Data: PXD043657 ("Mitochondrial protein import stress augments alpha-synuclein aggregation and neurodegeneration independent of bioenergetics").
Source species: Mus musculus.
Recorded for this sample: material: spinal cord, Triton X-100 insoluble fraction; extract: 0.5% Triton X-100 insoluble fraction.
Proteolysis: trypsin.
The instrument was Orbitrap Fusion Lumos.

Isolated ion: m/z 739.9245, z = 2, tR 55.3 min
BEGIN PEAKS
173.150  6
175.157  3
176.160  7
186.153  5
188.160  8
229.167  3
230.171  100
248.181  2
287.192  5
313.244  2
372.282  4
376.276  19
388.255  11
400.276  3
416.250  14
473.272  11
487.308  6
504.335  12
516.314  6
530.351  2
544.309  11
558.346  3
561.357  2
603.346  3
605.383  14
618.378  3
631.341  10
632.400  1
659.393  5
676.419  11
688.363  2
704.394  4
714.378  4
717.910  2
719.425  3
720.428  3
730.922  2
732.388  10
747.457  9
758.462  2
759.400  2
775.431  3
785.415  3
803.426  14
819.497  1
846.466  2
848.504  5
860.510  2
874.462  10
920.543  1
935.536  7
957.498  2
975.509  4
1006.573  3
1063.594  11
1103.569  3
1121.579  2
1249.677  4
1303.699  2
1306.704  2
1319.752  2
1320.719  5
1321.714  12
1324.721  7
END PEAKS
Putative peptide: [TMT6plex]-WGASTAATQK[TMT6plex] [near certain, 99%]
Calculated mass: 1477.8295 Da
Error: +3.4 ppm
Intensity explained: 74%
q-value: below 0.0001
Protein match: Apoptotic chromatin condensation inducer in the nucleus (Acin1, Q9JIX8)
Protein's organism: Mus musculus
Observed mass: 1477.834 Da
What each peak is: 376.28 y1, 504.34 y2, 605.38 y3, 676.42 y4, 747.46 y5, 848.50 y6, 935.54 y7, 1006.57 y8, 1063.59 y9, 416.25 b1, 473.27 b2, 544.31 b3, 631.34 b4, 732.39 b5, 803.43 b6, 874.46 b7, 975.51 b8, 1103.57 b9, 487.31 y2-NH3, 659.39 y4-NH3, 714.38 b5-H2O, 785.42 b6-H2O, 957.50 b8-H2O, 388.26 a1, 516.31 a3, 603.35 a4, 704.39 a5, 775.43 a6, 846.47 a7, 730.92 prec-H2O²⁺, 230.17 cleaved tag
Probably co-isolated: [TMT6plex]-GLSATVTGGQK[TMT6plex]/2 at m/z 738.95, with 400.28 b2, 558.35 b4, 561.36 y3, 618.38 y4, 719.43 y5, 758.46 b6